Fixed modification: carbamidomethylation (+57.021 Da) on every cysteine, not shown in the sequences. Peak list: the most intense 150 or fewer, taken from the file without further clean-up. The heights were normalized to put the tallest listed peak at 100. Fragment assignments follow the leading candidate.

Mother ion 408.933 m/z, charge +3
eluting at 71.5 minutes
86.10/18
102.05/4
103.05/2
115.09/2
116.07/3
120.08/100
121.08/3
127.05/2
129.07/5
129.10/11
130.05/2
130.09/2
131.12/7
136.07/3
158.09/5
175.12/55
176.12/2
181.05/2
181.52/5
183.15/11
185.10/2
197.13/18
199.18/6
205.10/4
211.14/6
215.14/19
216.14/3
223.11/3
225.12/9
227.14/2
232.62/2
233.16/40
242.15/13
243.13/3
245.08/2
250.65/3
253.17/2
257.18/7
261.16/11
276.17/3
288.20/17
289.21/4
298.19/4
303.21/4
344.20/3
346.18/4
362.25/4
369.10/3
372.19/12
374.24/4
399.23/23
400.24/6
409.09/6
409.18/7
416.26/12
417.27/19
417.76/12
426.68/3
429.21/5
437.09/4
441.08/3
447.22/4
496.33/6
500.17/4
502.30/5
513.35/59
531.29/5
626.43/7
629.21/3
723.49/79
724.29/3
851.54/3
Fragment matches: 175.12: y1 +R; 303.21: y2 +K; 513.35: y4 +PL; 257.18: y4++; 626.43: y5 +L; 723.49: y6 +P; 362.25: y6++; 851.54: y7 +Q; 261.16: b2 +FI; 374.24: b3 +I; 502.30: b4 +Q; 158.09: y1-NH3; 496.33: y4-NH3; 417.76: y7-NH3++; 233.16: a2; 183.15: PL-CO internal; 211.14: PL internal; 242.15: IQ internal; 86.10: immonium L/I; 120.08: immonium F; 121.08: immonium F isotope; 176.12: y1 isotope
Best candidate: FIIQPLPLKR
Posterior probability: 99%
Chemical formula: C60H101N15O12
Monoisotopic mass: 1223.7754 Da
Matched intensity: 61%
Bonds covered: 7 of 9
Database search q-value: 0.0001
From protein: Beta-glucosidase-like sfr2 (KIW84_040807, A0A9D4X830)
Organism: Pisum sativum
Measured neutral mass: 1223.777 Da

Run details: Sample source (organism): Lathyrus oleraceus. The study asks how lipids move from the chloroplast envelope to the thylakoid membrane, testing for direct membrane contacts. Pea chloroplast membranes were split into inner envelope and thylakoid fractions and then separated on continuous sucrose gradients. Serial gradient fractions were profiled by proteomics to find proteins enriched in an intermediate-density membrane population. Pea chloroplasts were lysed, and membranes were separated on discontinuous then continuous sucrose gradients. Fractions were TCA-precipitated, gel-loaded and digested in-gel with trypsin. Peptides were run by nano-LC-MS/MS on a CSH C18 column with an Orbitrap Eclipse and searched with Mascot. Sample details: material: chloroplast membrane fraction; extract: sucrose gradient membrane fraction, in-gel tryptic digest. Cleavage enzyme: trypsin. What were the spectra measured on? Orbitrap Eclipse.